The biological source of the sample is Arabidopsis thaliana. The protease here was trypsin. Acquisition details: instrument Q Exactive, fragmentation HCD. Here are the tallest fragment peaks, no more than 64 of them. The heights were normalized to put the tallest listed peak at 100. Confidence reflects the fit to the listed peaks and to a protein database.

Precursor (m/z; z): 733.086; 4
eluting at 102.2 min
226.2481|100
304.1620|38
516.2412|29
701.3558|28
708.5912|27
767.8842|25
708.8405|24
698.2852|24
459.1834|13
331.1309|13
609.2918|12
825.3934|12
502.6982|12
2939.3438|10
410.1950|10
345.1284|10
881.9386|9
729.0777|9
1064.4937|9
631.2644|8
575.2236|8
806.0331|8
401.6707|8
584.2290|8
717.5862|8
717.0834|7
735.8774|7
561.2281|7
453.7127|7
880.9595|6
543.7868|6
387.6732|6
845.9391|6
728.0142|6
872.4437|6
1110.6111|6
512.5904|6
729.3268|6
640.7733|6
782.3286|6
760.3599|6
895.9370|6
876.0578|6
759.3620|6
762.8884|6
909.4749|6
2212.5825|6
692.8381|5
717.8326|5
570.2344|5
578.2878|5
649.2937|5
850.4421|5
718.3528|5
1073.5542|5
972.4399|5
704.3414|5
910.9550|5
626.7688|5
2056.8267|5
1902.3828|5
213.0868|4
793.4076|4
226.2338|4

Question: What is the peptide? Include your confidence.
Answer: RNS(ph)NHLDSYLDPAFM(ox)SLIKDPDER (confident)

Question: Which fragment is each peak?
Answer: internal DP at 213.0868; y2 at 304.1620; b5^2+ at 345.1284; b6^2+ at 401.6707; b7-H3PO4^2+ at 410.1950; b8-H3PO4^2+ at 453.7127; b7^2+ at 459.1834; b8^2+ at 502.6982; y4 at 516.2412; b9-H2O^2+ at 575.2236; b9^2+ at 584.2290; y5 at 631.2644; b10^2+ at 640.7733; b11-H3PO4^2+ at 649.2937; b11^2+ at 698.2852; p-H3PO4^4+ at 708.5912; p-H3PO4^4+ 13C at 708.8405; p-CH4SO^4+ at 717.0834; y13-CH4SO^2+ at 735.8774; y6 at 759.3620; y13^2+ at 767.8842; b13^2+ at 782.3286; y14^2+ at 825.3934; y7 at 872.4437; b22^3+ at 876.0578; y15^2+ at 881.9386; y18^2+ at 1064.4937